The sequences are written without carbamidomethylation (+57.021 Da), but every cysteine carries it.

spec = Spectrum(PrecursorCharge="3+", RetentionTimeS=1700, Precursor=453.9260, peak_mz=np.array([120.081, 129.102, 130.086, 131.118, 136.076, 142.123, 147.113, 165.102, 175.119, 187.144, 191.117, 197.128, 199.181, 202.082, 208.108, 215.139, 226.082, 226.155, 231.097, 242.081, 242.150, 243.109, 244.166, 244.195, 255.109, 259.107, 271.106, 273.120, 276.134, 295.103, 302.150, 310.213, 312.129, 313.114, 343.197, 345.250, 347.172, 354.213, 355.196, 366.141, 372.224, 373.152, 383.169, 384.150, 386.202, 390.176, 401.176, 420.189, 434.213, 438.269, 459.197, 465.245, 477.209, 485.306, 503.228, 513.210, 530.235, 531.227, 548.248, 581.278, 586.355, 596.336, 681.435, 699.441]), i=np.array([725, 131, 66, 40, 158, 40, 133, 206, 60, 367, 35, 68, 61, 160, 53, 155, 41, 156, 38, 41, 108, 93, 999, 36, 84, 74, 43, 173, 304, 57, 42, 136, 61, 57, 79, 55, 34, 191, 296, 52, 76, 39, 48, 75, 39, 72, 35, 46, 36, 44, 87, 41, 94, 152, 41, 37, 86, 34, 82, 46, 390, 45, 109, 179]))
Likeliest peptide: FQNSAILTIQPK
P(correct): 99%
Runners-up: none found
Mods: none; Calculated mass: 1358.7558 Da; Error: +0.3 ppm; Backbone bonds with an ion: 10 of 11; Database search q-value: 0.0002; Source protein: Complement C5 (C5, P01031); Location: 79-90; Residues whose order the peaks leave open: F1-Q2
Assigned peaks: y(2)+ 244.166, imm F 120.081, y(5)+ 586.355, internal-LT-CO 187.144, b(2)+ 276.134, y(3)-NH3+ 355.196, y(3)-H2O+ 354.213, y(6)+ 699.441, internal-NSA 273.120, internal-NS 202.082, y(2)-H2O+ 226.155, internal-LT 215.139, y(4)+ 485.306, y(1)+ 147.113, y(1)-H2O+ 129.102, y(6)-H2O+ 681.435, internal-IQ 242.150, b(4)+ 477.209, internal-QN 243.109, b(4)-H2O+ 459.197, b(5)-H2O+ 530.235, internal-NSA-H2O 255.109, b(5)+ 548.248, internal-TIQ 343.197, y(3)+ 372.224, b(2)-NH3+ 259.107, b(3)+ 390.176, internal-LT-H2O 197.128, y(1)-NH3+ 130.086, internal-NSAI 386.202, b(3)-NH3+ 373.152, internal-QNSA 401.176

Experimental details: Species of origin: Homo sapiens. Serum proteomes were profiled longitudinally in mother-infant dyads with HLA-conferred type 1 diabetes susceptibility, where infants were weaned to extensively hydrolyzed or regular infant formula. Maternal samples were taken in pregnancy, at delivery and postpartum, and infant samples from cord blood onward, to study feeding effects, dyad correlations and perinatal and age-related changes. Digestion enzyme: trypsin. MS instrument: Q Exactive HF | fragmentation: HCD.